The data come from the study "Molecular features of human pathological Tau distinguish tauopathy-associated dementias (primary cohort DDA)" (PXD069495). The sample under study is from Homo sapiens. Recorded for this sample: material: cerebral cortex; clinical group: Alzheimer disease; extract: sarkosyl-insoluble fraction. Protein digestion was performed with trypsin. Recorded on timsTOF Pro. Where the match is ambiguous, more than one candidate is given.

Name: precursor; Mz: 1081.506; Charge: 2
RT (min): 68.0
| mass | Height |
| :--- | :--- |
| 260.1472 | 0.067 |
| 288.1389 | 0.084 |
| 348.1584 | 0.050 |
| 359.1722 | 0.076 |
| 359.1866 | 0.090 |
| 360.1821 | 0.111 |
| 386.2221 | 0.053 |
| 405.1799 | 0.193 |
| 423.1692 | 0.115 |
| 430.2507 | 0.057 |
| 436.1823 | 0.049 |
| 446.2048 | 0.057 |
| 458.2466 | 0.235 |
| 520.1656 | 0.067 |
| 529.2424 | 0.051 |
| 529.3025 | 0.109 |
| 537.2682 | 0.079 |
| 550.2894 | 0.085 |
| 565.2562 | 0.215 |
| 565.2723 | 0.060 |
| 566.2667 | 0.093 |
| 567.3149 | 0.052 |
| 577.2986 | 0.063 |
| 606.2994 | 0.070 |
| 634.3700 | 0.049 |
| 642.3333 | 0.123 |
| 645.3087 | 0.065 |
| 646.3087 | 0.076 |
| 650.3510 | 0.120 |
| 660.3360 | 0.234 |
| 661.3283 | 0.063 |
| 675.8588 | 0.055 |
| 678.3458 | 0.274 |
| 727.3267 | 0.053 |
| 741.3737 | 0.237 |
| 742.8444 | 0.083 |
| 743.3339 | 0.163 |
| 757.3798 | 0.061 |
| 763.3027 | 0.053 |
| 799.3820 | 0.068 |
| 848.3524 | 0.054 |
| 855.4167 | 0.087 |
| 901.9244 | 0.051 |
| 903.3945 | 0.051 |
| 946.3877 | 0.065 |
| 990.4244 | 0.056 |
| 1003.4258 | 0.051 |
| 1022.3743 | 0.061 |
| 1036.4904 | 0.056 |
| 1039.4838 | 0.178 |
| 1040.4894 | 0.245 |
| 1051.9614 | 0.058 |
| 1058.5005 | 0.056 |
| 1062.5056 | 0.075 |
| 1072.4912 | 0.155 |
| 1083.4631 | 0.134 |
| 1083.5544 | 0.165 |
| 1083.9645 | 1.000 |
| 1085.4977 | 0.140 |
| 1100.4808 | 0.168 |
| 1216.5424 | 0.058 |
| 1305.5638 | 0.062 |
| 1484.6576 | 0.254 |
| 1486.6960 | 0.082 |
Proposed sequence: TTYQALPC[Propionamide]LPSM[Oxidation]YGYPNR
Confidence: 90%
Other contenders: none in contention
PTMs: propionamide on C8 and oxidation on M12
Matched intensity: 30%
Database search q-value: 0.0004
From protein: Coatomer subunit alpha (COPA, P53621)
Residues: 968-985
Taxon: Homo sapiens
Labelled peaks:
| m/z | ion |
|---|---|
| 348.1584 | b3-18 |
| 386.2221 | y3 |
| 537.2682 | a5 |
| 565.2562 | b5 |
| 606.2994 | y5 |
| 650.3510 | a6 |
| 660.3360 | b6-18 |
| 661.3283 | b6-17 |
| 678.3458 | b6 |
| 742.8444 | y12^2 |
| 757.3798 | b7-18 |
| 799.3820 | y13^2 |
| 1003.4258 | y8 |
| 1036.4904 | y9-64 |
| 1072.4912 | p-18^2 |
| 1083.4631 | y9-17 |
| 1100.4808 | y9 |
| 1484.6576 | y12 |